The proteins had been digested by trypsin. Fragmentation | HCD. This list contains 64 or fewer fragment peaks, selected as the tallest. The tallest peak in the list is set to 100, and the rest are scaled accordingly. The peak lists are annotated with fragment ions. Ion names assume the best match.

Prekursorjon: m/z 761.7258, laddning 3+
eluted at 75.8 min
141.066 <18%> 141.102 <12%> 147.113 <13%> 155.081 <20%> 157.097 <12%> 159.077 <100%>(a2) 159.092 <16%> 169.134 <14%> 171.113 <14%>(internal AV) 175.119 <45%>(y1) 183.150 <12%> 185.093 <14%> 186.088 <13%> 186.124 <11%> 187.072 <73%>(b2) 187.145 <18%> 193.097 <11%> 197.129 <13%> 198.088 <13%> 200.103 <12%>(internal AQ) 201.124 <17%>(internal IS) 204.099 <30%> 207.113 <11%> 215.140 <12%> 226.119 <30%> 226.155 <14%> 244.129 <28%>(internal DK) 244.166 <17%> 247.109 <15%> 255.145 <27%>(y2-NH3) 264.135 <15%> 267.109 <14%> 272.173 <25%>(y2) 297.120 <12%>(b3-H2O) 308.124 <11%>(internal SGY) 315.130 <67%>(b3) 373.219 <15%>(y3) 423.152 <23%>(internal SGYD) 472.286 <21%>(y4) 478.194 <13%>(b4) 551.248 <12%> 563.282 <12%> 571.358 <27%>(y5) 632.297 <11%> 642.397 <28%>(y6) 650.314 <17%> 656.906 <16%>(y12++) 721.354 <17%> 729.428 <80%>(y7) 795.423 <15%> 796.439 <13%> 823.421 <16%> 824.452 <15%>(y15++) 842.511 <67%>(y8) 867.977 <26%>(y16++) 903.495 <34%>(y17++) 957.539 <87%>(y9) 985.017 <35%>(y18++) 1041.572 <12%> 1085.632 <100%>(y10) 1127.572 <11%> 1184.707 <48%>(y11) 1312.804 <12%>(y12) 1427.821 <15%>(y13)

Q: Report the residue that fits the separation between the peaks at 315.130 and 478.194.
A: Here the gap is 163.064, a match for tyrosine (Y) with its residue mass of 163.063.

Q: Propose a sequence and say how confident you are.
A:
1) DAQYASGYDKVKDISAVVTPR (near certain, 99%)

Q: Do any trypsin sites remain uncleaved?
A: 2, C-terminal to K10 and K12.

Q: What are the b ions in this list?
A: b2, b3 and b4.

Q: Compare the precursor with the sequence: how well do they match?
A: Error in ppm: +0.6 (calculated m/z 761.7254).